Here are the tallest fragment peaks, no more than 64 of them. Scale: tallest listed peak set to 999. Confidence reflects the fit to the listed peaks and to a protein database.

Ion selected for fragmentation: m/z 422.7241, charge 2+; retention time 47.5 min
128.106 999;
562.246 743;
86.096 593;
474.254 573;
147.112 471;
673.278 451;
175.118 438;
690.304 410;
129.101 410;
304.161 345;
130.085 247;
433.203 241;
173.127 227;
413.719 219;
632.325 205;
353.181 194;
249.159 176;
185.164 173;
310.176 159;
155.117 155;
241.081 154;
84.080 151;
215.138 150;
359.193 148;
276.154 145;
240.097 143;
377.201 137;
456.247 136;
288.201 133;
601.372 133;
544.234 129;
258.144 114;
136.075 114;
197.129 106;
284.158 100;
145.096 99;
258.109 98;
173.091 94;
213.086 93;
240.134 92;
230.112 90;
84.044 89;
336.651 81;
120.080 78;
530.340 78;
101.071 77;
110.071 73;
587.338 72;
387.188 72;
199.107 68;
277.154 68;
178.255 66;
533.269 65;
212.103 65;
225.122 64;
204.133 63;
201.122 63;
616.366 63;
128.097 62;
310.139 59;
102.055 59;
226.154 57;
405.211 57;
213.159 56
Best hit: QEIPTEK
Chance of being right: 99%
PTMs: none | Error: -0.2 ppm | Intensity explained: 37% | Cleavages seen: 5 of 6 | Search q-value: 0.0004 | Measured neutral mass: 843.434 Da
Marked peaks:
128.106 999 ?;
562.246 743 ?;
86.096 593 imm. L/I;
474.254 573 y4;
147.112 471 y1;
673.278 451 ?;
175.118 438 ?;
690.304 410 ?;
129.101 410 y1-H2O;
304.161 345 ?;
130.085 247 y1-NH3;
433.203 241 ?;
173.127 227 ?;
413.719 219 parent-H2O²⁺;
632.325 205 ?;
353.181 194 b3-H2O;
249.159 176 ?;
185.164 173 ?;
310.176 159 ?;
155.117 155 ?;
241.081 154 b2-NH3;
84.080 151 imm. K-NH3;
215.138 150 ?;
359.193 148 y3-H2O;
276.154 145 y2;
240.097 143 b2-H2O;
377.201 137 y3;
456.247 136 y4-H2O;
288.201 133 ?;
601.372 133 ?;
544.234 129 ?;
258.144 114 y2-H2O;
136.075 114 ?;
197.129 106 ?;
284.158 100 ?;
145.096 99 ?;
258.109 98 b2;
173.091 94 ?;
213.086 93 ?;
240.134 92 ?;
230.112 90 a2;
84.044 89 imm. E-H2O;
336.651 81 ?;
120.080 78 ?;
530.340 78 ?;
101.071 77 a1;
110.071 73 ?;
587.338 72 y5;
387.188 72 ?;
199.107 68 ?;
277.154 68 ?;
178.255 66 ?;
533.269 65 ?;
212.103 65 ?;
225.122 64 ?;
204.133 63 ?;
201.122 63 ?;
616.366 63 ?;
128.097 62 ?;
310.139 59 ?;
102.055 59 imm. E;
226.154 57 ?;
405.211 57 ?;
213.159 56 ?

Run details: Experimental condition: organism: Saccharomyces cerevisiae. The digesting enzyme was trypsin. Fragmentation technique: HCD.